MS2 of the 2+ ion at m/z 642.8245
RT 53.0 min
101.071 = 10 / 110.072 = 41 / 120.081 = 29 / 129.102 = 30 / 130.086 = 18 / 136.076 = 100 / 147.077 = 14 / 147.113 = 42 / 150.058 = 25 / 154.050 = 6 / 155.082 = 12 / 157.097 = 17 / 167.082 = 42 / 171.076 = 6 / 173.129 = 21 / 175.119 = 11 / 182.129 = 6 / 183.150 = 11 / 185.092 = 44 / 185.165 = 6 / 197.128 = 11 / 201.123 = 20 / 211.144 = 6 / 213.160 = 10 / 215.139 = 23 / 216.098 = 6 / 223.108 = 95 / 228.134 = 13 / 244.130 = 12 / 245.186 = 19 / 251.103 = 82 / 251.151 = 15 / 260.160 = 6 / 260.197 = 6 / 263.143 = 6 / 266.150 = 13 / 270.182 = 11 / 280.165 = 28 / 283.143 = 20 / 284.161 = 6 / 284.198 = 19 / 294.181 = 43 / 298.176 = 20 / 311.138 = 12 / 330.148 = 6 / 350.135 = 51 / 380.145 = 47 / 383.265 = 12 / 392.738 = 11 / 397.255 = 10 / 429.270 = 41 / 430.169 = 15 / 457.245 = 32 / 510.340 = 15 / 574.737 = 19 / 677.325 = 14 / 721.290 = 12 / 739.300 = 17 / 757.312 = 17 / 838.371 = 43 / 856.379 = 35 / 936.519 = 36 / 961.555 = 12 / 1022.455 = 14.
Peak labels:
245.186: y2+
429.270: y4+
757.312: b8+
856.379: b9+
739.300: b8-H2O+
838.371: b9-H2O+
1022.455: b11-H2O+
110.072: immonium H
Rank 1: GTEHSGSTVPSIL
P(correct): 75%
Lower-ranked matches: none close

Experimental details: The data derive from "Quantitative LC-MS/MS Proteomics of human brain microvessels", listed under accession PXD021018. The origin of the sample is Homo sapiens. The sample: material: brain microvessels; extract: tryptic peptides (FASP). Peptides were produced with trypsin as the protease. The instrument was Q Exactive HF, and the fragmentation method was HCD.